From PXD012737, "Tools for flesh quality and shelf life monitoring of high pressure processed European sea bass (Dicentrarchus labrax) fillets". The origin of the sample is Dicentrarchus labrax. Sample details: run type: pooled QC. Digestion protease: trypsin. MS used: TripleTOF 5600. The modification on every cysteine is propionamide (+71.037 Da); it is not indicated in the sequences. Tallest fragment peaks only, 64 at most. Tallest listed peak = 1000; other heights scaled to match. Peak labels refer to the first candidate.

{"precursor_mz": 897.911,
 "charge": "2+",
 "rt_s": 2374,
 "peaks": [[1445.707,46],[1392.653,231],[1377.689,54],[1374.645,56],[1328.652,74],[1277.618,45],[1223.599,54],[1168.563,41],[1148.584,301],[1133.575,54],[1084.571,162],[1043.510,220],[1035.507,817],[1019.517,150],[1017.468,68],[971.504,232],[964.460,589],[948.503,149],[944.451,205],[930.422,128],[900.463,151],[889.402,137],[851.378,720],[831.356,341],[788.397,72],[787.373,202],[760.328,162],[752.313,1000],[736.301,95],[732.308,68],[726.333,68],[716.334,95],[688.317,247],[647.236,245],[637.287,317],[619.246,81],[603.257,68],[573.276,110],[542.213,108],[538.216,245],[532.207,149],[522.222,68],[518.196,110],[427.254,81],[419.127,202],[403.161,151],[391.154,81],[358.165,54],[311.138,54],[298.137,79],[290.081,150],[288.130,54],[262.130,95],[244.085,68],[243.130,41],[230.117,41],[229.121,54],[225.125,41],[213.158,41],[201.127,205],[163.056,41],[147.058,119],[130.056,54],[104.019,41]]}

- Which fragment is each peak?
  201.127 is a2, 213.158 is int. LV, 229.121 is b2, 290.081 is int. CD, 403.161 is b3, 427.254 is int. ELAL, 518.196 is b4, 532.207 is int. LCDE, 538.216 is y4, 637.287 is y5, 647.236 is b5, 688.317 is y12-NH3 2+, 752.313 is y6, 760.328 is b6, 831.356 is b7, 851.378 is y7, 889.402 is precursor-NH3 2+, 900.463 is y8-CH4SO, 944.451 is b8, 964.460 is y8, 971.504 is y9-CH4SO, 1035.507 is y9, 1043.510 is b9, 1148.584 is y10, 1277.618 is y11, 1328.652 is y12-CH4SO, 1374.645 is y12-H2O, 1392.653 is y12

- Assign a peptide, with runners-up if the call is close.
  DLCDELALVDVM(+15.99)EDK
Confidence in the match: 0.99